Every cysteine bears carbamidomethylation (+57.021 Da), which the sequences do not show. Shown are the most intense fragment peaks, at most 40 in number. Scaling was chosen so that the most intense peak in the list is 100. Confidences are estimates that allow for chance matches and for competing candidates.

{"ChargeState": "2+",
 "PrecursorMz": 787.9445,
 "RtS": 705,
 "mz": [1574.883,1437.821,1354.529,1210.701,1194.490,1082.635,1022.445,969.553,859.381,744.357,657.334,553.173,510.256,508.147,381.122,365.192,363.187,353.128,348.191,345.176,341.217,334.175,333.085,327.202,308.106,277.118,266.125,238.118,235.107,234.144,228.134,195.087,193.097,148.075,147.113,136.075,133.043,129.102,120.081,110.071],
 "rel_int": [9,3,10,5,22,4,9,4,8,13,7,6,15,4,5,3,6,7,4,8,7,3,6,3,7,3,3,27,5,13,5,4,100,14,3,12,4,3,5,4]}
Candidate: HGAVQLCTPLLLPR (fairly high, 90%)
Calculated mass: 1573.8763 Da | Precursor error: -1.2 ppm | Explained intensity: 12% | Bonds covered: 6 of 13 | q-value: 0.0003 | Residues whose order the peaks leave open: C7-R14
What each peak is: 110.071 imm H | 133.043 imm C(cam) | 195.087 b2 | 266.125 b3 | 365.192 b4 | 969.553 y8 | 1082.635 y9 | 1210.701 y10 | 1437.821 y13 | 1574.883 prec

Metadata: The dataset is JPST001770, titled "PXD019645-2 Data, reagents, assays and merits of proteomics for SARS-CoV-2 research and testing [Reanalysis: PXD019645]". Enzyme: trypsin. Instrument used: Orbitrap Fusion Lumos.